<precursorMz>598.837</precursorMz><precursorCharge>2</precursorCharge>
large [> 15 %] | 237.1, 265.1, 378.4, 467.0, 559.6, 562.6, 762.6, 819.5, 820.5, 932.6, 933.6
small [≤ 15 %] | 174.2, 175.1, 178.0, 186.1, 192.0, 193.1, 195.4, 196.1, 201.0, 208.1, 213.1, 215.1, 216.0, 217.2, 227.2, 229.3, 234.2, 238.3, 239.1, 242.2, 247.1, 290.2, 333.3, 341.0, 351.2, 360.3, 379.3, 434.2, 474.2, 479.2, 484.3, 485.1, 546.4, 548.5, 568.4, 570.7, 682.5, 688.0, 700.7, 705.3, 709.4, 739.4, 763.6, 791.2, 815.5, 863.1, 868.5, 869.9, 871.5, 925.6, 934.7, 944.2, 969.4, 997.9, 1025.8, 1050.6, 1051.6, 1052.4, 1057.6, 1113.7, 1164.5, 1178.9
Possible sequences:
#1 TYLGGIIQGFK (confidence 0.99)
Molecular formula: C57H89N13O15
Theoretical neutral mass: 1195.6601 Da
Bonds covered: 8 of 10
Protein's organism: Mus musculus
Order not fixed by the main ion series: G9-F10
Fragment ions:
237.1 → a2
265.1 → b2
333.3 → y3-H2O
351.2 → y3
360.3 → b3-H2O
378.4 → b3
379.3 → b3 iso1
467.0 → y9 2+
474.2 → b5-H2O
479.2 → y4
548.5 → y10 2+
705.3 → y6
762.6 → y7
763.6 → y7 iso1
819.5 → y8
820.5 → y8 iso1
932.6 → y9
933.6 → y9 iso1
1050.6 → b10
1051.6 → b10 iso1

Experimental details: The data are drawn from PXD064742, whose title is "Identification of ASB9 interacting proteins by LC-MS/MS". Taxonomy: Mus musculus. Sample details: material: testis lysate; treatment: immunoprecipitation with anti-ASB9 antibody; extract: ASB9 immunoprecipitate, in-gel digest. The protease here was trypsin. Note that the instrument was LTQ Orbitrap Velos. Expect fragment mass errors of up to 0.5 m/z.